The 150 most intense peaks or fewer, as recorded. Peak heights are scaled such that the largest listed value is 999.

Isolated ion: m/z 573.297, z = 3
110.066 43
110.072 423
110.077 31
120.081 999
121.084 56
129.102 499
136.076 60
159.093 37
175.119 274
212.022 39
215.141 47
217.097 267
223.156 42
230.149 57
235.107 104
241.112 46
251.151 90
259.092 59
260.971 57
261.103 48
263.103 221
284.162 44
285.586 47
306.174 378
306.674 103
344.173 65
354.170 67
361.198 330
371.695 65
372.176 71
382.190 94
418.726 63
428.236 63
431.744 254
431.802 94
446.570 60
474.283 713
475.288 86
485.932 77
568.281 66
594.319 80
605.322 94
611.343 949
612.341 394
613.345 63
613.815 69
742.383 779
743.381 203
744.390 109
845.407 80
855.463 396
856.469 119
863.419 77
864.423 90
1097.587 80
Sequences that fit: {"FDTKEEILMHLWR": 0.99}
Calculated mass: 1716.8658 Da; Matched intensity: 79%; Bond coverage: 9 of 12; Residues whose order the peaks leave open: F1-D2, T3-K4, E6-I7
Peak identities: [(175.119, "y1 +R"), (361.198, "y2 +W"), (474.283, "y3 +L"), (611.343, "y4 +H"), (306.174, "y4²⁺"), (742.383, "y5 +M"), (371.695, "y5²⁺"), (855.463, "y6 +L"), (428.236, "y6²⁺"), (1097.587, "y8 +EI"), (613.815, "y9²⁺ +E"), (485.932, "y11³⁺ +TK"), (263.103, "b2 +FD"), (863.419, "b7"), (344.173, "y2-NH3"), (594.319, "y4-NH3"), (845.407, "b7-H2O"), (235.107, "a2"), (223.156, "int(HL-CO)"), (230.149, "int(TK)"), (251.151, "int(HL)"), (259.092, "int(EE)"), (372.176, "int(EEI)"), (382.190, "int(LMH)"), (110.072, "immonium H"), (120.081, "immonium F"), (159.093, "immonium W"), (121.084, "immonium F 13C"), (306.674, "y4²⁺ 13C"), (475.288, "y3 13C"), (612.341, "y4 13C"), (613.345, "y4 13C2"), (743.381, "y5 13C"), (744.390, "y5 13C2"), (856.469, "y6 13C")]

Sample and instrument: Material from Homo sapiens was analysed. Fragmentation method: HCD.